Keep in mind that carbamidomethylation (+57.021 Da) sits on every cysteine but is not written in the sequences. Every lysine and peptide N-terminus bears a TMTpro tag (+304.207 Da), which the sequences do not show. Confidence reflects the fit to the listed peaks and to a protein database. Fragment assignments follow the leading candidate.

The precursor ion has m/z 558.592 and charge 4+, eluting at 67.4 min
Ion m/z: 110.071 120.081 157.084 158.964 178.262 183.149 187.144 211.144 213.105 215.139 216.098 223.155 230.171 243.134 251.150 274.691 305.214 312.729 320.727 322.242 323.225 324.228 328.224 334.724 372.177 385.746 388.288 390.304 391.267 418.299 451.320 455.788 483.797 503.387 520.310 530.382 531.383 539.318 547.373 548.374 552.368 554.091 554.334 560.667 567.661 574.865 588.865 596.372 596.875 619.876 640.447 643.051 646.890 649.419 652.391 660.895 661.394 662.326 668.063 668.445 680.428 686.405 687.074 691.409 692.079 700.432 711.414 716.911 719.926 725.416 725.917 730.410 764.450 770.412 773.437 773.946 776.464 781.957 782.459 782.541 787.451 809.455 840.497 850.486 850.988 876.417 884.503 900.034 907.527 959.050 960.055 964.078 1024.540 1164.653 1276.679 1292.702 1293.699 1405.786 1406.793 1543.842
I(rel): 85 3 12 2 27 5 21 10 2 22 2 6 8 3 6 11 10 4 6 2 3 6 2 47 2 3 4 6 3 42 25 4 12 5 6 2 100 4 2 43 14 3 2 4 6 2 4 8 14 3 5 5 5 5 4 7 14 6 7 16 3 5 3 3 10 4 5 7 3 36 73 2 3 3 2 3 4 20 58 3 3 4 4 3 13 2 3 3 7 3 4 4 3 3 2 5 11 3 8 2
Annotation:
y1+: 451.320
y2+: 552.368
y3+: 680.428
y7++: 596.372
y8++: 660.895
y9++: 725.416
y10++: 781.957
y11++: 850.486
b1+: 418.299
b2+: 531.383
b3+: 668.445
b3++: 334.724
b4++: 391.267
b5++: 455.788
b6++: 520.310
a1+: 390.304
a2+: 503.387
a3+: 640.447
parent-NH3++++: 554.091
internal-IE-CO: 215.139
internal-LH-CO: 223.155
internal-IE: 243.134
internal-LH: 251.150
internal-IEE: 372.177
H immonium: 110.071
cleaved tag: 305.214
y7++ iso1: 596.875
y8++ iso1: 661.394
y9++ iso1: 725.917
y10++ iso1: 782.459
y11++ iso1: 850.988
Matches:
  LLHIEELRELQTK picked at isotope +1 [0.75]

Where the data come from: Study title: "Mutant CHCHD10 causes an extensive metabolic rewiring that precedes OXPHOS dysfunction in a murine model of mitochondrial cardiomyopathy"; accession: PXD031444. Material from Mus musculus was analysed. Sample details: material: heart. Proteins were digested with trypsin. Fragmentation: HCD; instrument: Orbitrap Fusion Lumos.